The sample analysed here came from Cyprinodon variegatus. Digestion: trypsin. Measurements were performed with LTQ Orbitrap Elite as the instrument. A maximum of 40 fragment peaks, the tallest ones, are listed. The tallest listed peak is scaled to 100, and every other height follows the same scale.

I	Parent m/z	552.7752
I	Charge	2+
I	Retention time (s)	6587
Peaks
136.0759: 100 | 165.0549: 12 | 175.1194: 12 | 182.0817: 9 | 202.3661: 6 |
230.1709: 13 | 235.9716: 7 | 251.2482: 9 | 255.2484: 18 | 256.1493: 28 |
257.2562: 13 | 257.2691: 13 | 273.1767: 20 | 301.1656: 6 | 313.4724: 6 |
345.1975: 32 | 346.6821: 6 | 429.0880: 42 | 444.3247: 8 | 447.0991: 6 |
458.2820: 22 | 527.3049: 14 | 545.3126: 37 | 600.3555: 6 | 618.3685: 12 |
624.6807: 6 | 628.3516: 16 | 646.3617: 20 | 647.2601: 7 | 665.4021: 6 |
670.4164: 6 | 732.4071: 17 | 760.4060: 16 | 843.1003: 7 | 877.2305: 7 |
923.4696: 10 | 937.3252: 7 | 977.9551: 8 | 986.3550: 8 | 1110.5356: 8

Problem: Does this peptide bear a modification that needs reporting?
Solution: Yes, report a TMT 6/10/11-plex tag on the N-terminus.

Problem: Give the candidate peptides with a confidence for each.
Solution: [TMT6plex]-DISTNYY (almost certain, 99%)

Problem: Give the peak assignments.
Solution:
ion	m/z
Y immonium	136.0759
y(1)	182.0817
whole tag	230.1709
b(1)	345.1975
b(2)	458.2820
b(3)-H2O	527.3049
b(3)	545.3126
a(4)	618.3685
b(4)-H2O	628.3516
b(4)	646.3617
a(5)	732.4071
b(5)	760.4060
b(6)	923.4696

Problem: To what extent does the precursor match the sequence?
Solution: The deviation from the calculated m/z of 552.7742 is +1.9 ppm.